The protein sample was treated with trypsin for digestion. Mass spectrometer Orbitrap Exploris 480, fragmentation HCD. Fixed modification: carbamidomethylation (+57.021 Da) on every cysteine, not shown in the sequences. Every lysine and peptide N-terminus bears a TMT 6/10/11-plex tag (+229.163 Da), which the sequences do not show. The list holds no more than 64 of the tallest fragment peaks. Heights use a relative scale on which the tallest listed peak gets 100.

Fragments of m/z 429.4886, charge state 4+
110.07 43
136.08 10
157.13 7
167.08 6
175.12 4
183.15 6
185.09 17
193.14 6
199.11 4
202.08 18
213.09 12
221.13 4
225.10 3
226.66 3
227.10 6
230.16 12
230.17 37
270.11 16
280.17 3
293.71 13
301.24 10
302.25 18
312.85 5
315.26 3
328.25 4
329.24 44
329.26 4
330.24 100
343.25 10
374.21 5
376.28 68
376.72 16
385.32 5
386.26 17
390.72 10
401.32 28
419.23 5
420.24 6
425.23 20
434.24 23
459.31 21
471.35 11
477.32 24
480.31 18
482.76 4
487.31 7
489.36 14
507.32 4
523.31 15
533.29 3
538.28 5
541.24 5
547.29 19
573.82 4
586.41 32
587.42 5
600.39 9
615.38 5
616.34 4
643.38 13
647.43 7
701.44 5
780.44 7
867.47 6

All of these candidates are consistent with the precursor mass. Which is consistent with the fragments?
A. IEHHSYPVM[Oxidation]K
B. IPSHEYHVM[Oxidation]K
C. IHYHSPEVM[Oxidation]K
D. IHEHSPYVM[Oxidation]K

Which one? C, IHYHSPEVM[Oxidation]K.

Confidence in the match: 0.99
Labelled peaks: y1 376.28, y2 523.31, b1 343.25, b2 480.31, b3 643.38, b4 780.44, b4 2+ 390.72, b5 867.47, b5 2+ 434.24, b6 2+ 482.76, b7 2+ 547.29, y2-CH4SO 459.31, b7-H2O 2+ 538.28, a1 315.26, a3 615.38, precursor-NH3 4+ 425.23, H immonium 110.07, Y immonium 136.08, cleaved tag 230.17